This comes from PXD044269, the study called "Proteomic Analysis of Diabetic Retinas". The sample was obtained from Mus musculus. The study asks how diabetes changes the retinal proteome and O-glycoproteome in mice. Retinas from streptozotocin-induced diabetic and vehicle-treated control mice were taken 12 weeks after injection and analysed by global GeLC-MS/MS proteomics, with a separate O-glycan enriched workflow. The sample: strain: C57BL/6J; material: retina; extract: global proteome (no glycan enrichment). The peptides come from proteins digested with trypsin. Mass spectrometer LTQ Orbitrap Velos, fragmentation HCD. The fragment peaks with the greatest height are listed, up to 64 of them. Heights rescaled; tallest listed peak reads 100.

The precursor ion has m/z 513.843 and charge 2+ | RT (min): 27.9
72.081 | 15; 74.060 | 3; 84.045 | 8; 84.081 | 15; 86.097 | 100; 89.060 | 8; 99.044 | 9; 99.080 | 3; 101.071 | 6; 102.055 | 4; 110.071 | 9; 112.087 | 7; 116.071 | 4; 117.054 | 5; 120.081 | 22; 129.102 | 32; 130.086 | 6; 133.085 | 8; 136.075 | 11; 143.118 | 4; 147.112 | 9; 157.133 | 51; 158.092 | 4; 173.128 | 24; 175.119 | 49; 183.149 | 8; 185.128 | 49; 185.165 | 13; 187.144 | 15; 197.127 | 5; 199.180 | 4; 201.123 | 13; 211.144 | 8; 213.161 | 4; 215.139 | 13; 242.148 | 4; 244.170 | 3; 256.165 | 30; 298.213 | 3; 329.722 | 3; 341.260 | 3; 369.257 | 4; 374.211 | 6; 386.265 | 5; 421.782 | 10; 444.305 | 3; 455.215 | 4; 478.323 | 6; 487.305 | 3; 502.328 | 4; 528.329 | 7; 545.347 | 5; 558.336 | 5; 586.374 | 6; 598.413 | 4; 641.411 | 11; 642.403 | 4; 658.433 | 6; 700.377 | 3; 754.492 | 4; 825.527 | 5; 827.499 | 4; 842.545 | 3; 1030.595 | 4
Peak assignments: 74.060 is imm(T), 86.097 is imm(L/I), 112.087 is imm(R-NH3), 157.133 is a2, 158.092 is y1-NH3, 175.119 is y1, 185.128 is b2, 187.144 is LT-CO internal, 197.127 is LT-H2O internal, 215.139 is LT internal, 256.165 is b3, 298.213 is LAI internal, 329.722 is y5++, 386.265 is y6++, 421.782 is y7++, 444.305 is y3, 478.323 is y8++, 528.329 is y4-NH3, 545.347 is y4, 641.411 is y5-NH3, 658.433 is y5, 754.492 is y6-NH3, 825.527 is y7-NH3
Match: ALAILTLRR (99%)
Monoisotopic mass: 1025.6709 Da | Intensity explained: 56% | Bond coverage: 7 of 8 | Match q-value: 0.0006